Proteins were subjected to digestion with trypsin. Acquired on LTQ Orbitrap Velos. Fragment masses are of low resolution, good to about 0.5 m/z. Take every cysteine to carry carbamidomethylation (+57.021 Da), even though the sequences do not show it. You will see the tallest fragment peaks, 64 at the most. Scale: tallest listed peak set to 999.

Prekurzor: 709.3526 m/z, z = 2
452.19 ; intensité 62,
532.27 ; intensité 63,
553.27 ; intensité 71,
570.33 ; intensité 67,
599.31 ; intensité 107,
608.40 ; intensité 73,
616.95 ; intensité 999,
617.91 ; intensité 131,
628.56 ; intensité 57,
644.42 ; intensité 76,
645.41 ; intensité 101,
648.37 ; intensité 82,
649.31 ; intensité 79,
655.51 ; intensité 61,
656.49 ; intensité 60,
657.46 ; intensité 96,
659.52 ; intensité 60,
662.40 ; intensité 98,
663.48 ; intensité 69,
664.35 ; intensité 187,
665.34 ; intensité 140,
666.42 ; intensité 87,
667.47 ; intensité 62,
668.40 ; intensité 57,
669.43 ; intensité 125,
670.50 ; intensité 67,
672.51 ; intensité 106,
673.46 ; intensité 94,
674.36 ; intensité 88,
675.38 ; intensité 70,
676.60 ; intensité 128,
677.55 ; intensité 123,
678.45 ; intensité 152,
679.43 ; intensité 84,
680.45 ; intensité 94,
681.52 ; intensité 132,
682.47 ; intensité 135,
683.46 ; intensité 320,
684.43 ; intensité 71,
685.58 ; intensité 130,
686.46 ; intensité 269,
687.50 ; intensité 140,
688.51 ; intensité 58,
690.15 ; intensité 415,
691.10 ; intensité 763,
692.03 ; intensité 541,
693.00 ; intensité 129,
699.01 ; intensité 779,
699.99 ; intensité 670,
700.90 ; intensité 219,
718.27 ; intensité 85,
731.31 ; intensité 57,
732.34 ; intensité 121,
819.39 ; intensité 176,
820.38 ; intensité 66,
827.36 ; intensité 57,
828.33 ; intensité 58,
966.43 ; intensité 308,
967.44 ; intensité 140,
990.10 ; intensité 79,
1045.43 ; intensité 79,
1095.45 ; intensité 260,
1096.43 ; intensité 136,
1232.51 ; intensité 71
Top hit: GKHEFSSIEVER
Confidence: 0.99
Also possible: none found
Modified residues: none
Precursor error: -6.4 ppm
Backbone bonds with an ion: 7 of 11
Measured neutral mass: 1416.691 Da
Peaks accounted for: y4 532.27, y5 645.41, y6 732.34, y7 819.39, y8 966.43, y9 1095.45, y10 1232.51, y10 2+ 616.95, b4 452.19, b5 599.31, b6 686.46, b6 13C 687.50, y7 13C 820.38, y8 13C 967.44